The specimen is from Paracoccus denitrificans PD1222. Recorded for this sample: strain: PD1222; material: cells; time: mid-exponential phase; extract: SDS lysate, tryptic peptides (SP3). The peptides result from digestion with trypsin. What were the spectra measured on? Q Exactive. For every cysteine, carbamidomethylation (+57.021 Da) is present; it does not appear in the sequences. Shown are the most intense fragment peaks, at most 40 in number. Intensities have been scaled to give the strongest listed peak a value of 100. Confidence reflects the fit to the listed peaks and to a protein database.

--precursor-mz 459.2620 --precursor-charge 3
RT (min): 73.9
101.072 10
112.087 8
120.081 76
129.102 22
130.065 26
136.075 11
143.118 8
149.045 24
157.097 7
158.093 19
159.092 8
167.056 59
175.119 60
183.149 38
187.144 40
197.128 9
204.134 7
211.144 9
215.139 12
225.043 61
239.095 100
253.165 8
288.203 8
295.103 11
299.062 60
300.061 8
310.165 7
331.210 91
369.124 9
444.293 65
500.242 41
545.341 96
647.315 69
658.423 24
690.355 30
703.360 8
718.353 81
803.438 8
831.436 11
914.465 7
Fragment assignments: 175.12 -> y1, 331.21 -> y3, 444.29 -> y4, 545.34 -> y5, 658.42 -> y6, 500.24 -> b4, 647.32 -> b5, 718.35 -> b6, 831.44 -> b7, 158.09 -> y1-NH3, 253.17 -> b2-NH3, 914.47 -> b8-H2O, 690.36 -> a6, 803.44 -> a7, 129.10 -> internal GV-CO, 157.10 -> internal GV, 187.14 -> internal LT-CO, 197.13 -> internal LT-H2O, 215.14 -> internal LT, 112.09 -> imm(R-NH3), 120.08 -> imm(F)
Candidate peptides:
1. LRDDFALTLGVR, very high
Calculated mass: 1374.7619 Da
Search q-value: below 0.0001
Taxon: Paracoccus denitrificans
Measured neutral mass: 1374.764 Da